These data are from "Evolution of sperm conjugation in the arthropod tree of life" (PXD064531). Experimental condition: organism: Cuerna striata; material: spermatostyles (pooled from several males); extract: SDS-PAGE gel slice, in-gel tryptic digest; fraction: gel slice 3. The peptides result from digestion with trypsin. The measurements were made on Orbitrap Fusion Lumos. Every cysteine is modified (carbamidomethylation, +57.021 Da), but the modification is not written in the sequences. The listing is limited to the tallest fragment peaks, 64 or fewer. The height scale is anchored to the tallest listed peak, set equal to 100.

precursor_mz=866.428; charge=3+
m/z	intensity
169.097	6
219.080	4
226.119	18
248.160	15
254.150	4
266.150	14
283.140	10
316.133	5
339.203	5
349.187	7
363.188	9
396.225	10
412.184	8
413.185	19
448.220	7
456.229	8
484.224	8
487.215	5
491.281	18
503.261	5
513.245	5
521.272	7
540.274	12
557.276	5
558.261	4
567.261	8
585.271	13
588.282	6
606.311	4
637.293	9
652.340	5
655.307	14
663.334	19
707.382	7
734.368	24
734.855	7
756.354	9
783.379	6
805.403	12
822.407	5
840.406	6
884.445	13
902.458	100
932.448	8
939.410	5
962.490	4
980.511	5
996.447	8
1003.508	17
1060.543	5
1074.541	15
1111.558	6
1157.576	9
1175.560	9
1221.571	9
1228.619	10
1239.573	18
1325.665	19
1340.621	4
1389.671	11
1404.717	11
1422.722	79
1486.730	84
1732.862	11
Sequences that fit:
1. ASLGPQLGAQGMPPAM(ox)ATPAAGDKDTK: 65%
2. ASIGPQLGAQGMPPAM(ox)ATPAAGDKDTK: 30%
I/L variants: identical fragment masses.
Neutral mass: 2596.262 Da
Fragment annotation (first sequence): 248.160 y2 | 363.188 y3 | 491.281 y4 | 606.311 y5 | 663.334 y6 | 734.368 y7 | 805.403 y8 | 902.458 y9 | 1003.508 y10 | 1074.541 y11 | 1221.571 y12 | 1389.671 y14 | 1486.730 y15 | 980.511 b11 | 1111.558 b12 | 1175.560 b25++ | 884.445 y9-H2O | 1157.576 y12-CH4SO | 1228.619 y13-CH4SO | 1325.665 y14-CH4SO | 1422.722 y15-CH4SO | 734.855 y15-H2O++ | 254.150 b3-H2O | 707.382 b8-NH3 | 169.097 internal PA | 219.080 internal AM(ox) | 226.119 internal PQ | 266.150 internal PPA | 283.140 internal GPQ | 316.133 internal PAM(ox) | 339.203 internal PQL | 396.225 internal LGPQ | 412.184 internal PAAGD | 413.185 internal PPAM(ox) | 484.224 internal PPAM(ox)A | 540.274 internal PAAGDK | 585.271 internal PPAM(ox)AT